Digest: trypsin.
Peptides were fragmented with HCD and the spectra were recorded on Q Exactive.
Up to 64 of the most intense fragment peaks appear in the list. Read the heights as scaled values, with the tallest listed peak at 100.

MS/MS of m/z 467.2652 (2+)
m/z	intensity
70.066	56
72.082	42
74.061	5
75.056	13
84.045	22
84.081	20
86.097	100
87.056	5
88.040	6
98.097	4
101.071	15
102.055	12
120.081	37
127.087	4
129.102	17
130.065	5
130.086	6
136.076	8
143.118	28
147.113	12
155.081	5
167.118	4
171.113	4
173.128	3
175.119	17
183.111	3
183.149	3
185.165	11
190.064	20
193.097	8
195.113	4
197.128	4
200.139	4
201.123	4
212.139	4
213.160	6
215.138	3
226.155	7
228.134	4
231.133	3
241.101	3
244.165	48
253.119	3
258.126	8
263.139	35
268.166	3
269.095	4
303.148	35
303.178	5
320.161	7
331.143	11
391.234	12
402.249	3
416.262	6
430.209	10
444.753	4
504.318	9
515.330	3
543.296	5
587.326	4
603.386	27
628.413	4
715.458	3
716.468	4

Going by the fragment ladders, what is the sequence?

The precursor ion (m/z 467.2652, charge 2+) has a neutral mass of 932.516 Da.

We read the y series from the C-terminus, starting from water plus a proton (19.018):
y1 147.113: +128.095 = K
y2 244.165: +97.052 = P
y3 391.234: +147.069 = F
y4 504.318: +113.084 = L/I
y5 603.386: +99.068 = V
y6 716.468: +113.082 = L/I
Delta mass, final y ion to intact peptide (MH+): 217.06 = C(+57.02) with the terminal +57.02

b ladder, read from the N-terminal end, beginning with a proton (1.007):
b 331.143: +330.136 = an open gap
b 430.209: +99.066 = V
b 543.296: +113.087 = L/I
Mass difference, last b ion to MH+ minus H2O: 372.22 = an open gap

The spectrum is assigned to [+57.0215]-C[+57.0215]IVLFPK, calculated mass 932.515 Da. Note that the steps do not separate L from I.

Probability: 90%
Fragment assignments: y1 = 147.113 | y2 = 244.165 | y3 = 391.234 | y4 = 504.318 | y5 = 603.386 | y6 = 716.468 | b2 = 331.143 | b3 = 430.209 | b4 = 543.296 | y1-H2O = 129.102 | y1-NH3 = 130.086 | y2-H2O = 226.155 | a1 = 190.064 | a2 = 303.148 | IV-CO internal = 185.165 | IV internal = 213.160 | Imm-P = 70.066 | Imm-V = 72.082 | Imm-K-NH3 = 84.081 | Imm-L/I = 86.097 | Imm-F = 120.081